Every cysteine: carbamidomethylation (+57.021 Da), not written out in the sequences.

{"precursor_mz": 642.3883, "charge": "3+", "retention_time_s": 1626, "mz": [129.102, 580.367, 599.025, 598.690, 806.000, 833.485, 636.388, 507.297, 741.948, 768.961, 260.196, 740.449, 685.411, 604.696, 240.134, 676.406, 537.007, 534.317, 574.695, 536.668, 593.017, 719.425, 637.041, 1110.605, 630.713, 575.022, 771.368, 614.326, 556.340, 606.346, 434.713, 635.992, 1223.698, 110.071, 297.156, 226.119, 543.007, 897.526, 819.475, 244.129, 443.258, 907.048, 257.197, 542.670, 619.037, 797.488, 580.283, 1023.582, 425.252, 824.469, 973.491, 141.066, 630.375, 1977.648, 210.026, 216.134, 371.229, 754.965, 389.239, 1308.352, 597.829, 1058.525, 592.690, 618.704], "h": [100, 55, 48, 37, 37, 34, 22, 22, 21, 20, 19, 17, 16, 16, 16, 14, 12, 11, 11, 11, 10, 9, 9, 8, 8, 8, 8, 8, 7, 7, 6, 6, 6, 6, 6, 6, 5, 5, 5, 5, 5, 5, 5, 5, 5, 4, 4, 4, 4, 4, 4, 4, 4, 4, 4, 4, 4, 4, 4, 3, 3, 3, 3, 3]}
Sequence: ADKKISPKRDKGLVEKL (0.90)
Chemical formula: C85H153N25O25; Intensity explained: 39%; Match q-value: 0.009; Protein: Trifunctional enzyme subunit alpha, mitochondrial (HADHA, P40939); Observed mass: 1924.143 Da
Assignments: 260.196 = y2 | 389.239 = y3 | 685.411 = y12^2 | 741.948 = y13^2 | 806.000 = y14^2 | 580.367 = y15^3 | 618.704 = y16^3 | 443.258 = b4 | 556.340 = b5 | 719.425 = b13^2 | 768.961 = b14^2 | 833.485 = b15^2 | 897.526 = b16^2 | 371.229 = y3-18 | 676.406 = y12-18^2 | 797.488 = y14-17^2 | 297.156 = b3-18 | 425.252 = b4-18 | 824.469 = b15-18^2 | 636.388 = precursor-18^3 | 619.037 = y16^3+i

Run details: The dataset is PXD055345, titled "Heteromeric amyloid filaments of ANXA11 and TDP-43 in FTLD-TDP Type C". Sampled organism(s): Homo sapiens. Conditions of this sample: material: prefrontal cortex, sarkosyl-insoluble filament extract; clinical group: FTLD-TDP type C; extract: sarkosyl-insoluble, chymotrypsin digest; fraction: 4. Digested with chymotrypsin. How were the spectra acquired? On Q Exactive Plus, using HCD.